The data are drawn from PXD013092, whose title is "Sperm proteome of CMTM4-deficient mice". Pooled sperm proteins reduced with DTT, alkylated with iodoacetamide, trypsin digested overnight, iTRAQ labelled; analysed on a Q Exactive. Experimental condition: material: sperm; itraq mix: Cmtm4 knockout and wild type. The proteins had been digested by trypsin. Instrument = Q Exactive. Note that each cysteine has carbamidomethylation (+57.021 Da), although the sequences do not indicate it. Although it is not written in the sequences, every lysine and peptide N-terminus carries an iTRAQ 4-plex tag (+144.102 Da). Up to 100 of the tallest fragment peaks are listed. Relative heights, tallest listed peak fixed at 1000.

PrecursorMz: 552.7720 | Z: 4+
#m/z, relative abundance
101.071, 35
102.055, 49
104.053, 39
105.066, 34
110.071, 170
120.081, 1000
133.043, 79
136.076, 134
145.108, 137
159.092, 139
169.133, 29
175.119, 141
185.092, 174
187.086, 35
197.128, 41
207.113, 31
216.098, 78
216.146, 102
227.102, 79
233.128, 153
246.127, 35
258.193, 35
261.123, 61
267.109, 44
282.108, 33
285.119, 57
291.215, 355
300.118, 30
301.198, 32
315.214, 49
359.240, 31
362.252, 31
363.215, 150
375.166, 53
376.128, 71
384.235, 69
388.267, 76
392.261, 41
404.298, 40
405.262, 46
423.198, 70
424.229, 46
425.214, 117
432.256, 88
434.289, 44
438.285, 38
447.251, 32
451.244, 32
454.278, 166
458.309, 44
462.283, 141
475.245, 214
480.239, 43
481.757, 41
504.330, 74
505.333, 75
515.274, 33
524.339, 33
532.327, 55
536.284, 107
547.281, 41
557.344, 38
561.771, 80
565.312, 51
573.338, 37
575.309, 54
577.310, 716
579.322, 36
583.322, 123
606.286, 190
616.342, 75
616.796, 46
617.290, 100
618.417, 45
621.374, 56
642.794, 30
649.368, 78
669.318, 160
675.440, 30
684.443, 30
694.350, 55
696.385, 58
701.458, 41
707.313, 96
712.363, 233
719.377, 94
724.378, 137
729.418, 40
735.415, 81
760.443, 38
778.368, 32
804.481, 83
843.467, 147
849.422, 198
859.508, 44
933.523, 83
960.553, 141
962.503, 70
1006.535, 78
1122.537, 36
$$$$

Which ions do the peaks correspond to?
291.215: y_1+ +K
454.278: y_2+ +Y
583.322: y_3+ +E
712.363: y_4+ +E
849.422: y_5+ +H
425.214: y_5++
962.503: y_6+ +L
481.757: y_6++
1122.537: y_7+ +C
561.771: y_7++
669.318: y_9++ +SQ
216.146: b_1+ +A
363.215: b_2+ +F
462.283: b_3+ +V
577.310: b_4+ +D
724.378: b_5+ +F
565.312: y_3-H2O+
694.350: y_4-H2O+
616.796: y_8-H2O++
617.290: y_8-NH3++
434.289: a_3+
696.385: a_5+
216.098: internal SQ
267.109: internal HE
376.128: internal SQC
101.071: imm Q
102.055: imm E
110.071: imm H
120.081: imm F
133.043: imm C(cam)
136.076: imm Y
145.108: whole tag

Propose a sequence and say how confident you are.
  AFVDFFSQCLHEEYK (confidence 0.99)